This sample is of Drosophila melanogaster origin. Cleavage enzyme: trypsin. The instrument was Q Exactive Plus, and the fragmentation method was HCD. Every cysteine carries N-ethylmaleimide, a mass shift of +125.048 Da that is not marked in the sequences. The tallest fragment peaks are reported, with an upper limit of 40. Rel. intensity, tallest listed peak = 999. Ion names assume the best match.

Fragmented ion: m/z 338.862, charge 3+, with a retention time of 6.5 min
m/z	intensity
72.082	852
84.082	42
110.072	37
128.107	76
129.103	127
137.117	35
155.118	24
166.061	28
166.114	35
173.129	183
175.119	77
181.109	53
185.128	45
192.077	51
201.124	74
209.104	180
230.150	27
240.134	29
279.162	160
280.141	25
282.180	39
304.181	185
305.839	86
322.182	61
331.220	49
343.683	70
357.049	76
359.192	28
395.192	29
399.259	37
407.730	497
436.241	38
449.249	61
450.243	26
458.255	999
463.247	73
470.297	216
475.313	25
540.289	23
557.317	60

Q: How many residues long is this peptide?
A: 8 residues in total.

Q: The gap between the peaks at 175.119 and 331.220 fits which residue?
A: The gap amounts to 156.101; the matching residue is arginine (R) at residue mass 156.101.

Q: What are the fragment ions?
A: 175.12 = y1, 331.22 = y2, 166.11 = y2(2+), 557.32 = y4, 279.16 = y4(2+), 343.68 = y5(2+), 407.73 = y6(2+), 305.84 = y7(3+), 201.12 = b2, 540.29 = y4-17, 449.25 = y7-18(2+), 173.13 = a2, 230.15 = int TK, 359.19 = int TKE, 72.08 = immonium V, 84.08 = immonium K-17

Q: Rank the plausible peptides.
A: VTKEPERR
Probability: 0.99
Runners-up: none